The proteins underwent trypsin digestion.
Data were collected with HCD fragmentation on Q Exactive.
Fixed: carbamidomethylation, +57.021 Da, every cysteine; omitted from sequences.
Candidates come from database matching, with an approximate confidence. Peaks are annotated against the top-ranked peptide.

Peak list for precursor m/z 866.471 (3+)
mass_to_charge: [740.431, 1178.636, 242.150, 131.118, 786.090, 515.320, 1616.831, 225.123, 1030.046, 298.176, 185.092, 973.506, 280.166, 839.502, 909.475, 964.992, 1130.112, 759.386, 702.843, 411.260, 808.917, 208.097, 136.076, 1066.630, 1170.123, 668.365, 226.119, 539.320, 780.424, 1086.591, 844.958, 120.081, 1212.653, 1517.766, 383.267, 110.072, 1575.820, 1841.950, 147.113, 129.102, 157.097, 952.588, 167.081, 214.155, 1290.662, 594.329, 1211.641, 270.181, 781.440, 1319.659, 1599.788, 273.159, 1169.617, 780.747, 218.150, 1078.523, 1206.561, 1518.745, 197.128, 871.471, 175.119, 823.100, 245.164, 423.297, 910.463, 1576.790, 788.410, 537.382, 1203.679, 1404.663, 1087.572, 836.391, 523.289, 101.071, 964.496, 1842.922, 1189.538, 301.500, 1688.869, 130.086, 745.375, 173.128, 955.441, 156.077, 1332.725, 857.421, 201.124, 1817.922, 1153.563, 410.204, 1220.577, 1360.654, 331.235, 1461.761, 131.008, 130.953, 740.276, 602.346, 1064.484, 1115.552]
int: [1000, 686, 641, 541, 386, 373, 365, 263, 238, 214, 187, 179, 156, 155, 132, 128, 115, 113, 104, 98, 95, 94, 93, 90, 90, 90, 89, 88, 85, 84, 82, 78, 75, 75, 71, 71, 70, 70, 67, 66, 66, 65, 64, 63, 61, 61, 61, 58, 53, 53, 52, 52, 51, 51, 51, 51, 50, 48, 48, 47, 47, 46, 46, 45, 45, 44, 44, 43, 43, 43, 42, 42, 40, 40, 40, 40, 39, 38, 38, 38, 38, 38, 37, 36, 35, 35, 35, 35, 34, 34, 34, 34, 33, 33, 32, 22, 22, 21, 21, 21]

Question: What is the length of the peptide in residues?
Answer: It has 23 residues.

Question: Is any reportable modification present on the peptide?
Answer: The answer is no.

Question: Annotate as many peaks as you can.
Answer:
mz,ion
147.113,y1
218.150,y2
331.235,y3
515.320,y5
740.431,y7
839.502,y8
952.588,y9
1066.630,y10
1203.679,y11
602.346,y11++
1332.725,y12
1461.761,y13
1575.820,y14
788.410,y14++
1688.869,y15
844.958,y15++
1817.922,y16
909.475,y16++
973.506,y17++
1030.046,y18++
1086.591,y19++
1130.112,y20++
1178.636,y21++
786.090,y21+++
242.150,b2
539.320,b5
129.102,y1-H2O
130.086,y1-NH3
201.124,y2-NH3
964.496,y17-H2O++
964.992,y17-NH3++
1169.617,y21-H2O++
1170.123,y21-NH3++
225.123,b2-NH3
214.155,a2
157.097,internal-PS-CO
167.081,internal-PS-H2O
185.092,internal-PS
197.128,internal-VP
226.119,internal-QP
280.166,internal-PSI-H2O
298.176,internal-PSI
410.204,internal-PQPS
411.260,internal-PSIL
523.289,internal-PQPSL
594.329,internal-PQPSLA
668.365,internal-PSILQE
101.071,immonium Q
110.072,immonium H

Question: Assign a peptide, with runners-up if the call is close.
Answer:
* LQPSILQEINEEHNLVPQPSLAK, firm